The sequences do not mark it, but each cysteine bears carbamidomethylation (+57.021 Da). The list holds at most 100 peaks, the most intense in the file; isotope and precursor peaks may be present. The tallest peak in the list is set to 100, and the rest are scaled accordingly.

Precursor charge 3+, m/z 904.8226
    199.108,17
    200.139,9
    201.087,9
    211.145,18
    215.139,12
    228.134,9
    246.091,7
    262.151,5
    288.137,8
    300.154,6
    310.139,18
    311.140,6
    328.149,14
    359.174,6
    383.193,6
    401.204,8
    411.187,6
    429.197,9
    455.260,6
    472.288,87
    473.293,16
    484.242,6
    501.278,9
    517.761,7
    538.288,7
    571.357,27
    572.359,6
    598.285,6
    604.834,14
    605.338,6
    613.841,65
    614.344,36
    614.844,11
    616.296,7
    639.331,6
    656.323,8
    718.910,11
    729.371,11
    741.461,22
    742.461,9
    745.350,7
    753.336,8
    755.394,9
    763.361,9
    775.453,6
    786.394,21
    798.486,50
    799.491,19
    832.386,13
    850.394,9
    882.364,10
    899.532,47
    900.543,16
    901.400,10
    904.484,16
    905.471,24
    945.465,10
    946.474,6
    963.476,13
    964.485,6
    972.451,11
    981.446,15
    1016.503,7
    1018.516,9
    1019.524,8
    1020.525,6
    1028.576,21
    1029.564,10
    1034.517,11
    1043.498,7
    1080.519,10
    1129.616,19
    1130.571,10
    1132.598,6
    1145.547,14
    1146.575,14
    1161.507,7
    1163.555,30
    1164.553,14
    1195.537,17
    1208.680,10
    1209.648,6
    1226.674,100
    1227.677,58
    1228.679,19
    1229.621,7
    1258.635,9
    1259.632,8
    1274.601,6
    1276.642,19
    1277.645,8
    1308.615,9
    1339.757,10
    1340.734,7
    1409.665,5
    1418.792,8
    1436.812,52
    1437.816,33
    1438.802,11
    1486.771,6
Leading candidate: LTGASDAFSLAELPLPTETGGLVPLSR, almost certain, 99%
Modifications: none; Chemical formula: C121H198N30O40; Monoisotopic mass: 2711.4382 Da; Precursor mass error: +2.9 ppm; Explained intensity: 75%; Cleavages seen: 18 of 26; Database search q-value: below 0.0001; Protein's organism: Myxococcus xanthus; Precursor neutral mass: 2711.446 Da
What each peak is:
y2 262.151
y4 472.288
y5 571.357
y7 741.461
y8 798.486
y9 899.532
y10 1028.576
y11 1129.616
y12 1226.674
y12^2+ 613.841
y13 1339.757
y14 1436.812
y14^2+ 718.910
y15^2+ 775.453
b2 215.139
b7 616.296
b8 763.361
b9 850.394
b10 963.476
b11 1034.517
b12 1163.555
b13 1276.642
b15 1486.771
y4-NH3 455.260
y4-NH3^2+ 228.134
y12-NH3 1209.648
y12-H2O^2+ 604.834
y14-H2O 1418.792
b7-H2O 598.285
b8-H2O 745.350
b9-H2O 832.386
b10-H2O 945.465
b11-H2O 1016.503
b12-H2O 1145.547
b13-H2O 1258.635
PT internal 199.108
AE internal 201.087
LP internal 211.145
PTE-H2O internal 310.139
PTE internal 328.149
SLAE internal 401.204
PTET internal 429.197
PLPTE internal 538.288
PLPTET internal 639.331
PTE-H2O internal isotope 311.140
y4 isotope 473.293
y5 isotope 572.359
y12-H2O^2+ isotope 605.338
y12^2+ isotope 614.344
y12^2+ 2nd isotope 614.844
y7 isotope 742.461
y8 isotope 799.491
y9 isotope 900.543
b10-H2O isotope 946.474
b10 isotope 964.485
b12 isotope 1164.553
y12 isotope 1227.677
y12 2nd isotope 1228.679
b13-H2O isotope 1259.632
b13 isotope 1277.645
y14 isotope 1437.816

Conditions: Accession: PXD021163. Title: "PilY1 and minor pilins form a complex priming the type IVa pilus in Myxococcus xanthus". Species sampled: Myxococcus xanthus DK 1622. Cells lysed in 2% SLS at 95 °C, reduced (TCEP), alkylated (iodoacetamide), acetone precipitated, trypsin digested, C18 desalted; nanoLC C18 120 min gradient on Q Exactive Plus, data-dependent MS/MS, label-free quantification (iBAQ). Protease: trypsin.